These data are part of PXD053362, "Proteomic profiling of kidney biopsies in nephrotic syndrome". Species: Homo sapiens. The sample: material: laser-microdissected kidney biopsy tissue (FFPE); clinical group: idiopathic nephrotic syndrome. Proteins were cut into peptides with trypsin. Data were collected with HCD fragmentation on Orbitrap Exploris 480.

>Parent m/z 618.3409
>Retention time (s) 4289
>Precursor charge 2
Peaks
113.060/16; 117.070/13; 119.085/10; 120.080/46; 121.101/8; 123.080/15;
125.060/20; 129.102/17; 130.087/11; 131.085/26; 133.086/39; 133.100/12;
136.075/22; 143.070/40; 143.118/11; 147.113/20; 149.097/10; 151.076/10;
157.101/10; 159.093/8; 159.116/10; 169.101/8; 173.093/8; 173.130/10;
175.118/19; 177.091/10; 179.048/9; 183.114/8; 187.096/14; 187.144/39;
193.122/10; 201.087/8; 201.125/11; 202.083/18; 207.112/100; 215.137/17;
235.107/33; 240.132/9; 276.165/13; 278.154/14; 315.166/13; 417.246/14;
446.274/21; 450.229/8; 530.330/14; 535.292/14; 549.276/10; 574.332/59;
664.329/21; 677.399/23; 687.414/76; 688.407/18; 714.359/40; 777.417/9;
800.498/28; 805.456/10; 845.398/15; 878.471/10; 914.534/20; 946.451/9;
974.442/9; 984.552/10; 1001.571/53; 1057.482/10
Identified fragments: y1 175.118, y2 276.165, y4 446.274, y5 574.332, y6 687.414, y7 800.498, y8 914.534, y9 1001.571, b2 235.107, y9-NH3 984.552, a2 207.112, internal SNL 315.166, imm F 120.080
Sequences that fit:
  SFSNLIQAVTR (almost certain, 99%)
Molecular formula: C54H90N16O17; Calculated monoisotopic mass: 1234.6670 Da; Explained intensity: 39%; Cleavages seen: 8 of 10